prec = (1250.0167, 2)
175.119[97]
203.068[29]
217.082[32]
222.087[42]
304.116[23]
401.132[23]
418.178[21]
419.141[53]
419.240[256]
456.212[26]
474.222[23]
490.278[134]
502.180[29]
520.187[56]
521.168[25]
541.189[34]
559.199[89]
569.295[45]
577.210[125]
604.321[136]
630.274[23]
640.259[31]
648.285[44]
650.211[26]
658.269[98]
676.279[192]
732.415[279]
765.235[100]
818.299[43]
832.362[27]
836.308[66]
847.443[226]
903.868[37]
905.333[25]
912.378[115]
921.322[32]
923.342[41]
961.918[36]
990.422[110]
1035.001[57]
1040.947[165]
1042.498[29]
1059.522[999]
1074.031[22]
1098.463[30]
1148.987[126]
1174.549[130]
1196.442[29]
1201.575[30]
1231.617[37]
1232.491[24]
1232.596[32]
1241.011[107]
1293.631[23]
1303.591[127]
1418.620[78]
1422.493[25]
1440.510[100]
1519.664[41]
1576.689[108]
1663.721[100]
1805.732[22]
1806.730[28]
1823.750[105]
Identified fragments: 175.119 y_1 | 419.240 y_3 | 490.278 y_4 | 604.321 y_5 | 732.415 y_6 | 847.443 y_7 | 1059.522 y_9 | 1174.549 y_10 | 1303.591 y_11 | 1418.620 y_12 | 1519.664 y_13 | 1576.689 y_14 | 1663.721 y_15 | 832.362 y_15++ | 1823.750 y_16 | 912.378 y_16++ | 961.918 y_17++ | 990.422 y_18++ | 1040.947 y_19++ | 1098.463 y_20++ | 1148.987 y_21++ | 203.068 b_2 | 304.116 b_3 | 419.141 b_4 | 520.187 b_5 | 577.210 b_6 | 676.279 b_7 | 836.308 b_8 | 923.342 b_9 | 1196.442 b_12 | 1440.510 b_14 | 1042.498 y_9-NH3 | 1805.732 y_16-H2O | 1806.730 y_16-NH3 | 903.868 y_16-NH3++ | 401.132 b_4-H2O | 502.180 b_5-H2O | 559.199 b_6-H2O | 658.269 b_7-H2O | 818.299 b_8-H2O | 905.333 b_9-H2O | 1422.493 b_14-H2O | 648.285 a_7 | 1241.011 p-H2O++ | 217.082 internal-DT | 418.178 internal-TGVC(cam) | 456.212 internal-PDDK
Proposed sequence: SDTDTGVC(cam)SGTDEDPDDKNAPFR 99%
Elemental formula: C99H151N29O45S
Precursor error: +2.0 ppm
Cleavages seen: 19 of 22
From protein: WD repeat-containing protein 44 (WDR44, Q5JSH3)
Order taken from the database: S1-D2, P15-D16, P21-F22

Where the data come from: The sample derives from Homo sapiens. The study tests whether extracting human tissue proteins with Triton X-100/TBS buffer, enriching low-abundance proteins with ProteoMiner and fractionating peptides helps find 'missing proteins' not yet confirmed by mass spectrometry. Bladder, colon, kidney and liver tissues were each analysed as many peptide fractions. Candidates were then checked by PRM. Recorded for this sample: material: bladder tissue; method: LC-MS/MS, Q Exactive HF. Peptides were produced with trypsin as the protease. Fragmentation was carried out by HCD.